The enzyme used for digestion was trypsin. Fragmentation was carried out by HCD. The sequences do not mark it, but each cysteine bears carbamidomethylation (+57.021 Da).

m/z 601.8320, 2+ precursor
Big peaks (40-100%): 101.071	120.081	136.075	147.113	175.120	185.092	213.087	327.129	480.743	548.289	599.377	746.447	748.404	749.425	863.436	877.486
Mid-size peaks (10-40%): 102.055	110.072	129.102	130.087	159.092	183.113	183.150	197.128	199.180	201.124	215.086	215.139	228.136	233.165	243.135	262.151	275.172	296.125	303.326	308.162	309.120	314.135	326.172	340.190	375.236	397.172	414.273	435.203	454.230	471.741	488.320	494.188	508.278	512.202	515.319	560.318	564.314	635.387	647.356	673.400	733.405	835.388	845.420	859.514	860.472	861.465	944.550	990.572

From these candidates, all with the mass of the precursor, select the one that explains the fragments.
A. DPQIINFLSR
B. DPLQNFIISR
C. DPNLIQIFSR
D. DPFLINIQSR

DPLQNFIISR, choice B. Matches among the b and y ions: 7 for A, 11 for B, 5 for C and 4 for D.

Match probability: 99%
Peak labels: imm. Q = 101.071; imm. F = 120.081; y1 = 175.120; a2 = 185.092; b2 = 213.087; y2 = 262.151; b3-H2O = 308.162; b3 = 326.172; y3 = 375.236; b4 = 454.230; y4 = 488.320; y5 = 635.387; y6 = 749.425; y7-NH3 = 860.472; y7 = 877.486; y8 = 990.572